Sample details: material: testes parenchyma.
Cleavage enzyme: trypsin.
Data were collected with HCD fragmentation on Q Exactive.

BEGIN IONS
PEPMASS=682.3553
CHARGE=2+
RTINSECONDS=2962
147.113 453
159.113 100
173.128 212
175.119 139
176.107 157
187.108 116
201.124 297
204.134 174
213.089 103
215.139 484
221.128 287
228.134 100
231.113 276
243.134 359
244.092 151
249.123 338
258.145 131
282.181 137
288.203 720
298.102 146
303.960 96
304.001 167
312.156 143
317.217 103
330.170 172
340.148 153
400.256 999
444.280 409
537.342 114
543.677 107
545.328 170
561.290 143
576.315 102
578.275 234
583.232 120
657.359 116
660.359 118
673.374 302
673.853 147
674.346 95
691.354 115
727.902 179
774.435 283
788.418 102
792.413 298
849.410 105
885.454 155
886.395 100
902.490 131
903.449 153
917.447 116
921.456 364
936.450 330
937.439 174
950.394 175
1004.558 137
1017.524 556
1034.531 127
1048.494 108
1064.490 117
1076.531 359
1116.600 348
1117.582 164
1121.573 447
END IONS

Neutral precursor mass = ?
1362.696 Da [(m/z − 1.00728) × 2].

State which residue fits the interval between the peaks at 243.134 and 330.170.
The gap comes to 87.036. The residue that fits is serine (S), residue mass 87.032.

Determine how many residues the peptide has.
Residues: 12.

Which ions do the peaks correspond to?
147.11 (y1), 578.28 (y5), 691.35 (y6), 792.41 (y7), 921.46 (y8), 1034.53 (y9), 1121.57 (y10), 561.29 (y10^2+), 243.13 (b2), 330.17 (b3), 258.15 (y2-NH3), 674.35 (y6-NH3), 903.45 (y8-H2O), 1017.52 (y9-NH3), 312.16 (b3-H2O), 215.14 (a2)

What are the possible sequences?
LESLETLSSEQK
ID confidence: 90%
Could also be: nothing close

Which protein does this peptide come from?
WD repeat-containing protein 35 (WDR35, A0A3Q1LWP8), residues 1148 to 1159.

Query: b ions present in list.
b2 and b3.